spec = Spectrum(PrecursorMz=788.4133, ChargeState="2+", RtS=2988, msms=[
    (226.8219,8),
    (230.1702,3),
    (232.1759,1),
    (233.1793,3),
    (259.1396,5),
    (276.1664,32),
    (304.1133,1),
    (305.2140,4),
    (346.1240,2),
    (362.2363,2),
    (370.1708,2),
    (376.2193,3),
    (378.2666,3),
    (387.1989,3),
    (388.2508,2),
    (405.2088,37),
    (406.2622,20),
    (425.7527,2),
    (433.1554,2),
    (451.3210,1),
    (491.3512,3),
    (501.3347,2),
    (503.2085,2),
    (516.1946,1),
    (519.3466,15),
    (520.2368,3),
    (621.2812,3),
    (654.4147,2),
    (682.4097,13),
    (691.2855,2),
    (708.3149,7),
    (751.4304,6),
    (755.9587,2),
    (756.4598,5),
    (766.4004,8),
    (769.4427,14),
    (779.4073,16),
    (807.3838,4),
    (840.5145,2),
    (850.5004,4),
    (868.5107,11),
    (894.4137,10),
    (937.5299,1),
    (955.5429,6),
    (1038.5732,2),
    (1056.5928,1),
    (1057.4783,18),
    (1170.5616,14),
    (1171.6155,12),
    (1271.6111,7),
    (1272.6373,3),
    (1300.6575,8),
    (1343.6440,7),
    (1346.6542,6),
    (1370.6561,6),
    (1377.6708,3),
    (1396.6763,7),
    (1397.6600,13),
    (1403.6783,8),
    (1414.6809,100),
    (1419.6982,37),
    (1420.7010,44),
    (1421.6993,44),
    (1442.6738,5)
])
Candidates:
1. [TMTpro]-TIYSVSTDETR, probability 0.99
Formula: C61[13C]7H111N15[15N]2O25; Theoretical neutral mass: 1574.8113 Da; Error: +0.5 ppm; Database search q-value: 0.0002; Taxon: Bdellovibrio bacteriovorus; Observed mass: 1574.812 Da; Residues the ladder does not order: T10-R11
Ion assignments: {"y(3)": 405.2088, "y(2)": 276.1664, "b(1)": 406.2622, "y(9)": 1057.4783, "p-H2O^2+": 779.4073, "b(2)": 519.3466, "y(10)": 1170.5616, "b(4)": 769.4427, "b(3)": 682.4097, "b(8)": 1171.6155, "b(5)": 868.5107, "y(8)": 894.4137, "b(9)": 1300.6575, "y(6)": 708.3149, "b(6)": 955.5429, "b(4)-H2O": 751.4304, "y(2)-NH3": 259.1396, "b(5)-H2O": 850.5004, "intact tag": 305.2140, "y(7)": 807.3838, "y(4)": 520.2368, "a(2)": 491.3512, "y(3)-H2O": 387.1989, "y(5)": 621.2812, "a(1)": 378.2666, "b(2)-H2O": 501.3347, "y(4)-NH3": 503.2085, "y(6)-NH3": 691.2855, "a(3)": 654.4147, "a(5)": 840.5145, "b(7)-H2O": 1038.5732, "int(STDE)": 433.1554, "int(TDE)": 346.1240, "b(7)": 1056.5928, "b(6)-H2O": 937.5299, "int(STD)": 304.1133}

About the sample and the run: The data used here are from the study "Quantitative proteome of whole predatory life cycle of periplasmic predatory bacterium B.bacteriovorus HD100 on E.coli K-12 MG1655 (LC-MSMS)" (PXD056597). The sample was taken from Bdellovibrio bacteriovorus HD100. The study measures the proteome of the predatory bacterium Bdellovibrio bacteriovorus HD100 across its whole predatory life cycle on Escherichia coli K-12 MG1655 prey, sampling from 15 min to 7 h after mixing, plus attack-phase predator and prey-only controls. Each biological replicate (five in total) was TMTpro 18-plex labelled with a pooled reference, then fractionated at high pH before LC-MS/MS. Conditions of this sample: strain: HD100 and K-12 MG1655; material: cell pellet; genotype: wild type; medium: Ca/HEPES buffer. Digest: trypsin. Acquisition instrument: Orbitrap Fusion Lumos.